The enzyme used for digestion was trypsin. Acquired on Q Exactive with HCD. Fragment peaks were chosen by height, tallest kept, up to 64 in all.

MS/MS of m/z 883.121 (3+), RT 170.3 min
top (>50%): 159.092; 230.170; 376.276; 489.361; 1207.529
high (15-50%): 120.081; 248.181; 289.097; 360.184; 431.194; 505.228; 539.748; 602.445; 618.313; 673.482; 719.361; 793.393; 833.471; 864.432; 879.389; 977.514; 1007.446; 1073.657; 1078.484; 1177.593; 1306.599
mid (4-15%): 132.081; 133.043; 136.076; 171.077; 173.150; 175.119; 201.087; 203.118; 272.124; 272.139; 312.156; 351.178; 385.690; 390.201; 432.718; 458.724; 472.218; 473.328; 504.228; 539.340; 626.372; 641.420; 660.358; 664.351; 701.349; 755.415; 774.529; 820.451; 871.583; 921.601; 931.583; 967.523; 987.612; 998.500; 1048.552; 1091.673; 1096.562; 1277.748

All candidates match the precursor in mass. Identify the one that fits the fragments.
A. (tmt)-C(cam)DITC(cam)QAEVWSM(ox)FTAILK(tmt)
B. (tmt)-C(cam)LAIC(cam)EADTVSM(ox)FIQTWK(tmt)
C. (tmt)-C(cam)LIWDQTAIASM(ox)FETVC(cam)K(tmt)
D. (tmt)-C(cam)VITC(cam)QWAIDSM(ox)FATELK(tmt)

Best fit: A

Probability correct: 90%
Assigned peaks:
mz,ion
120.081,imm(F)
133.043,imm(C(cam))
159.092,imm(W)
201.087,internal AE
230.170,tag ion
289.097,internal C(cam)Q
376.276,y(1)
390.201,b(1)
489.361,y(2)
505.228,b(2)
602.445,y(3)
618.313,b(3)
673.482,y(4)
701.349,b(4)-H2O
719.361,b(4)
774.529,y(5)
879.389,b(5)
921.601,y(6)
1007.446,b(6)
1078.484,b(7)
1091.673,y(8)-CH4SO
1207.529,b(8)
1277.748,y(9)-CH4SO
1306.599,b(9)